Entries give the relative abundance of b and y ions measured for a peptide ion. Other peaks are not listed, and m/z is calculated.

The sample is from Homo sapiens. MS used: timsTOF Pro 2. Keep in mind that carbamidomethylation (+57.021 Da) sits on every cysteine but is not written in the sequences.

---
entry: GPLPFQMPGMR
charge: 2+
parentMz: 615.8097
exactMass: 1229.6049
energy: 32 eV
mz: [268.166,363.181,365.218,460.234,591.274,640.345,719.333,771.386,866.401,963.454,1076.538]
rel_int: [38,25,19,54,39,19,44,40,33,100,23]
annotation: ["b3","y3","b4","y4","y5","b6","y6","b7","y7","y8","y9"]

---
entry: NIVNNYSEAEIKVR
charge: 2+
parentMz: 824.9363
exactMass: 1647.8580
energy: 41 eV
mz: [327.203,402.282,644.409,718.352,931.521,1094.584,1208.627,1322.670]
rel_int: [100,78,80,19,72,72,95,84]
annotation: ["b3","y3","y5","b6","y8","y9","y10","y11"]

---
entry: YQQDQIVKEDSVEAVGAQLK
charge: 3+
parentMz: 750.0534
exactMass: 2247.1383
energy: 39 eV
mz: [516.314,615.382,624.299,687.367,736.901,776.357,815.462,875.426,914.531,914.986,979.015,1001.563,1003.521,1116.589,1373.727,1433.691]
rel_int: [50,35,55,46,100,31,20,30,14,48,57,33,45,26,57,53]
annotation: ["y5","y6","b10^2","y13^2","y14^2","b6","y8","b7","y9","y17^2","y18^2","y10","b8","y11","y13","b12"]

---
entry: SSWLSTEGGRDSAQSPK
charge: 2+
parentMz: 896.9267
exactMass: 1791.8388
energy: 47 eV
mz: [244.166,331.198,361.151,459.256,1002.496,1319.619,1334.597,1462.656,1549.688]
rel_int: [71,70,100,24,83,73,52,50,24]
annotation: ["y2","y3","b3","y4","y10","y13","b13","b14","b15"]

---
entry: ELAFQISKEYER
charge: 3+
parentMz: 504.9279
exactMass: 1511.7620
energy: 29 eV
mz: [362.685,406.201,462.743,467.225,526.772,596.267,600.306,635.825,669.832,692.367,724.362,811.394,924.479,1052.537]
rel_int: [38,35,31,27,80,12,51,100,40,24,28,53,28,31]
annotation: ["y5^2","y6^2","y7^2","y3","y8^2","y4","y9^2","y10^2","b11^2","y11^2","y5","y6","y7","y8"]

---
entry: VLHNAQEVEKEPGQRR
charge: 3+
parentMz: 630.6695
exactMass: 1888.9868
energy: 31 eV
mz: [350.219,435.749,535.299,613.353,639.328,678.355,713.873,770.895,792.400,839.424,1277.648]
rel_int: [57,93,51,62,69,100,70,77,42,79,9]
annotation: ["b3","y7^2","b5","y5","b11^2","y11^2","y12^2","y13^2","b7","y14^2","b11"]

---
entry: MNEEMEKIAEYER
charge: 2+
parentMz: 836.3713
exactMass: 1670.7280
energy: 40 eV
mz: [467.225,504.176,596.267,667.305,780.389,1005.438,1037.526,1168.567]
rel_int: [63,40,100,63,59,45,60,52]
annotation: ["y3","b4","y4","y5","y6","b8","y8","y9"]

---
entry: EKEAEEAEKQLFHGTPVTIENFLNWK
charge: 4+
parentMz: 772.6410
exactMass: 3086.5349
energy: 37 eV
mz: [333.192,387.187,458.225,532.282,560.319,582.806,587.267,643.317,680.867,707.388,716.310,785.381,821.430,828.431,864.415,950.473,962.476,1013.000,1063.557,1069.542,1134.063,1164.605,1264.619,1315.666]
rel_int: [51,55,49,44,47,68,34,82,62,37,14,47,100,23,51,83,65,65,27,39,47,28,49,41]
annotation: ["y2","b3","b4","y8^2","y4","y9^2","b5","b11^2","y11^2","y5","b6","b13^2","y6","y14^2","b15^2","y7","b17^2","b18^2","y8","b19^2","b20^2","y9","b22^2","y22^2"]

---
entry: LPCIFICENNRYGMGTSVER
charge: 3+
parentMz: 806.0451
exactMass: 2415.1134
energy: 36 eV
mz: [371.175,484.259,490.262,631.327,648.331,692.325,744.411,779.372,836.862,893.404,966.938,1023.480,1103.495]
rel_int: [63,28,74,50,37,42,39,64,100,95,70,42,35]
annotation: ["b3","b4","y4","b5","y6","y12^2","b6","y7","y14^2","y15^2","y16^2","y17^2","y18^2"]

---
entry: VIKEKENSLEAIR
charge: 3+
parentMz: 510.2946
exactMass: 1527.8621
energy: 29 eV
mz: [359.240,364.221,401.725,421.243,470.297,488.283,530.293,594.815,601.367,658.862,688.399,715.404,727.435,802.442,928.510,931.484,1059.579,1188.622]
rel_int: [40,24,47,35,30,40,38,23,35,100,20,37,14,46,33,9,26,33]
annotation: ["y3","b6^2","y7^2","b7^2","b4","y4","y9^2","y10^2","y5","y11^2","y6","y12^2","b6","y7","b8","y8","y9","y10"]